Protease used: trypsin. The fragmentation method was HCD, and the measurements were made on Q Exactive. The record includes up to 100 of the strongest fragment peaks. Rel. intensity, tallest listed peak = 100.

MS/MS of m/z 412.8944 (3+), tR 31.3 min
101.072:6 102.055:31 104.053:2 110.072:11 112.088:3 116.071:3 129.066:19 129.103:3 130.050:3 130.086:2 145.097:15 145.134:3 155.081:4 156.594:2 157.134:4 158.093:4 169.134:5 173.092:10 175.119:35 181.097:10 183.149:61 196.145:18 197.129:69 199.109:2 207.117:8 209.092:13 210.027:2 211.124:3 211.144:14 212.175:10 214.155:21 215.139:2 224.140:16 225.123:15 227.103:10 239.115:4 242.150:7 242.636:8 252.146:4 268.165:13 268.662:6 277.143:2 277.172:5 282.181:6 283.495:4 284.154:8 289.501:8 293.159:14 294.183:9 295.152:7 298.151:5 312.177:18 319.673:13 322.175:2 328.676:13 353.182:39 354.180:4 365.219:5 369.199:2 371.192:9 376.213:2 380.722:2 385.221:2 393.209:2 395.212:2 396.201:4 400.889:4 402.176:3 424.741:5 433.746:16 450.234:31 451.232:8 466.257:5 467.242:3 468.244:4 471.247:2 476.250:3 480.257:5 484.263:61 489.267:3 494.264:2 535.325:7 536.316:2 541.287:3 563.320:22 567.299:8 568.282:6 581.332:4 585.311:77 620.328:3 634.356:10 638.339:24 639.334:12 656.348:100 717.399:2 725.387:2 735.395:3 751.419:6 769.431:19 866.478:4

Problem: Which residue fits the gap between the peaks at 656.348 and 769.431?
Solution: Gap 113.083: leucine or isoleucine (L/I), residue mass 113.084.

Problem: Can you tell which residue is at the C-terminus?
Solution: Arginine, i.e. R.

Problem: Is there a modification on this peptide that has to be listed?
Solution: None to report.

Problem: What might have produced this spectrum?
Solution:
- QIEPIATATHR, probability 0.99

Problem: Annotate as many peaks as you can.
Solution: [(101.072, "a1"), (102.055, "E immonium"), (110.072, "H immonium"), (112.088, "R-NH3 immonium"), (145.097, "int AT-CO"), (155.081, "int AT-H2O"), (156.594, "y2++"), (158.093, "y1-NH3"), (173.092, "int AT"), (175.119, "y1"), (183.149, "int PI-CO"), (199.109, "int EP-CO"), (207.117, "y3++"), (209.092, "int EP-H2O"), (211.144, "int PI"), (214.155, "a2"), (224.140, "b2-H2O"), (225.123, "b2-NH3"), (227.103, "int EP"), (239.115, "int TH"), (242.150, "b2"), (242.636, "y4++"), (282.181, "int PIA"), (284.154, "y5-H2O++"), (289.501, "y8+++"), (293.159, "y5++"), (295.152, "y2-NH3"), (312.177, "y2"), (319.673, "y6-H2O++"), (328.676, "y6++"), (353.182, "b3-H2O"), (371.192, "b3"), (376.213, "y7-H2O++"), (385.221, "y7++"), (395.212, "y3-H2O"), (396.201, "y3-NH3"), (424.741, "y8-H2O++"), (433.746, "y8++"), (450.234, "b4-H2O"), (466.257, "y4-H2O"), (467.242, "y4-NH3"), (468.244, "b4"), (484.263, "y4"), (489.267, "y9-H2O++"), (563.320, "b5-H2O"), (567.299, "y5-H2O"), (568.282, "y5-NH3"), (581.332, "b5"), (585.311, "y5"), (634.356, "b6-H2O"), (638.339, "y6-H2O"), (656.348, "y6"), (735.395, "b7-H2O"), (751.419, "y7-H2O"), (769.431, "y7"), (866.478, "y8")]